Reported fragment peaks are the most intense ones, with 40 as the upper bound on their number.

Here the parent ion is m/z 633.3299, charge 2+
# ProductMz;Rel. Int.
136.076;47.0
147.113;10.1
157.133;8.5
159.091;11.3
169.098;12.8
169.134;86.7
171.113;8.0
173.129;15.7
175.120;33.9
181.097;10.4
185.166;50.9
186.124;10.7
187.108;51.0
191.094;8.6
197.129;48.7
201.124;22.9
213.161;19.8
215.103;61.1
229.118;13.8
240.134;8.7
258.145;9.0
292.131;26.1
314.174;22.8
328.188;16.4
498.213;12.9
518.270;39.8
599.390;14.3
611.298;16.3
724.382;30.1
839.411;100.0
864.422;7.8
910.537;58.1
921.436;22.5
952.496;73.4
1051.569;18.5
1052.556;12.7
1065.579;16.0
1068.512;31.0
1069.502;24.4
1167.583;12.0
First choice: DVVIDLIC[+57.0215]YR (prob. 0.99)
Elemental formula: C56H92N14O17S; Monoisotopic mass: 1264.6486 Da; Mass error: -2.6 ppm; Explained intensity: 53%; Backbone bonds with an ion: 7 of 9; Neutral mass: 1264.645 Da; Residues whose order the peaks leave open: D1-V2, C8-Y9
Assignments:
136.076  imm(Y)
175.120  y1
185.166  internal VI-CO
187.108  a2
201.124  internal ID-CO
213.161  internal VI
215.103  b2
229.118  internal ID
314.174  b3
328.188  internal VID
498.213  y3
611.298  y4
724.382  y5
839.411  y6
952.496  y7
1051.569  y8

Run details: The biological material was derived from Streptomyces rimosus subsp. rimosus. Recorded for this sample: material: cells. Proteins were digested with trypsin. Analysis was carried out on Q Exactive HF. Processing: isotope clusters collapsed and converted to charge 1; other peaks left as measured.